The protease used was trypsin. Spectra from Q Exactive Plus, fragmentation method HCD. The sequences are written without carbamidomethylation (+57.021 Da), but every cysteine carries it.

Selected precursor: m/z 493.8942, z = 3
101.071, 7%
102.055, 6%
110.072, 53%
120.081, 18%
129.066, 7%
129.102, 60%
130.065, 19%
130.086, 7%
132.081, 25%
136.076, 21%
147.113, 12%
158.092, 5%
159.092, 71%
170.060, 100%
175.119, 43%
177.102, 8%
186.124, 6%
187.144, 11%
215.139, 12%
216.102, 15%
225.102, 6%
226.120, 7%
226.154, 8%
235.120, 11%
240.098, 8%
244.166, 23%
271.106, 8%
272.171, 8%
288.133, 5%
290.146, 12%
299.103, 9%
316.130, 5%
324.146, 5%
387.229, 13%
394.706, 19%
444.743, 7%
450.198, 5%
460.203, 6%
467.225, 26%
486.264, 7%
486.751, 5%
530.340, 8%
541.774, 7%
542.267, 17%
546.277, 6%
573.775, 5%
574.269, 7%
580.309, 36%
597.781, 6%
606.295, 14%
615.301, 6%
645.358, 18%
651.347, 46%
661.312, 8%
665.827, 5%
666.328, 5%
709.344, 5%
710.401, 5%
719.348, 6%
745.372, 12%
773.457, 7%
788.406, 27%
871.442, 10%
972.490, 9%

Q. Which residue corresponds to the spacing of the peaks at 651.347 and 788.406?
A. A gap of 137.059 fits histidine (H), residue mass 137.059.

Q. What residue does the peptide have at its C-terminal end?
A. Arginine, i.e. R.

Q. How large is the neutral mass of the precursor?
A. It comes to 1478.661 Da, via (m/z − 1.00728) × 3.

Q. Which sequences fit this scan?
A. WEQTM(ox)HAIYER
Confidence: 0.99
Lower-ranked matches: none found

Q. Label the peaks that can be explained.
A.
175.12  y1
467.23  y3
580.31  y4
651.35  y5
788.41  y6
394.71  y6²⁺
316.13  b2
158.09  y1-NH3
450.20  y3-NH3
871.44  y7-CH4SO
972.49  y8-CH4SO
573.78  y9-H2O²⁺
574.27  y9-NH3²⁺
288.13  a2
101.07  Q immonium
102.06  E immonium
110.07  H immonium
136.08  Y immonium
159.09  W immonium

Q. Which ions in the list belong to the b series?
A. b2.

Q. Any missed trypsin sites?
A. No site was missed.

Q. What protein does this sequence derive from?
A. Malonyl-CoA-acyl carrier protein transacylase, mitochondrial (MCAT, Q8IVS2), residues 326 to 336.